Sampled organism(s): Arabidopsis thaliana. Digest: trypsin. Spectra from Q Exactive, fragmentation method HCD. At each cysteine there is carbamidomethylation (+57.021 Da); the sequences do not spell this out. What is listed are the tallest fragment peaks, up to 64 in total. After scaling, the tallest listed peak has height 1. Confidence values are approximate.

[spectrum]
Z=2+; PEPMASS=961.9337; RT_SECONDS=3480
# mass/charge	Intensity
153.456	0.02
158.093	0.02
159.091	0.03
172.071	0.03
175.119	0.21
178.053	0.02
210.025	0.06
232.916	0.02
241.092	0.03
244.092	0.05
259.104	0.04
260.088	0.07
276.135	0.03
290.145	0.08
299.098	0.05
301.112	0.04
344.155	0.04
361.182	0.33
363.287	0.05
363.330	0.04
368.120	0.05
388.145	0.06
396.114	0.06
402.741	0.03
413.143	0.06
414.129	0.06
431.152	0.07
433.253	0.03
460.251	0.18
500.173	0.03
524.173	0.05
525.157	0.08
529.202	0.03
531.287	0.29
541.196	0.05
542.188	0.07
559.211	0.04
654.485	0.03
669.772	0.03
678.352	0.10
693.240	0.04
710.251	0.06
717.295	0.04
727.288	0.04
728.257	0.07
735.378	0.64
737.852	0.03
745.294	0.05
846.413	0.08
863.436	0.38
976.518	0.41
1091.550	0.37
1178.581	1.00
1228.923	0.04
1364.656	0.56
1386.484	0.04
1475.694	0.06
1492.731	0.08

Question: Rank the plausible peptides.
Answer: GNSGDQWSDLQGFAVADR
Confidence: 0.99
Other contenders: -

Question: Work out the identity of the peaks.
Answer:
158.09	y1-NH3
159.09	imm W
172.07	b2
175.12	y1
241.09	b3-H2O
244.09	internal DQ
259.10	b3
260.09	internal SGD
276.14	internal GFA
290.15	y2
299.10	b4-NH3
301.11	internal GDQ
344.16	y3-NH3
361.18	y3
388.15	internal SGDQ
413.14	b5-H2O
414.13	b5-NH3
431.15	b5
460.25	y4
531.29	y5
541.20	b6-H2O
542.19	b6-NH3
559.21	b6
678.35	y6
717.30	a7
727.29	b7-H2O
728.26	b7-NH3
735.38	y7
737.85	y13-H2O^2
745.29	b7
846.41	y8-NH3
863.44	y8
976.52	y9
1091.55	y10
1178.58	y11
1364.66	y12
1475.69	y13-NH3
1492.73	y13

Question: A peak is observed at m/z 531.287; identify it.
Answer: For m/z 531.287, the assignment is y5: the last 5 residues (AVADR), charge 1+.

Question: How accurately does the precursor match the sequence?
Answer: The error is -1.4 ppm relative to the theoretical m/z of 961.9350.

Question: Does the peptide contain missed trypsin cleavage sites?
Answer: It has none.

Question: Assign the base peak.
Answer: Peak m/z 1178.581 -> y11: the last 11 residues (SDLQGFAVADR), charge 1+.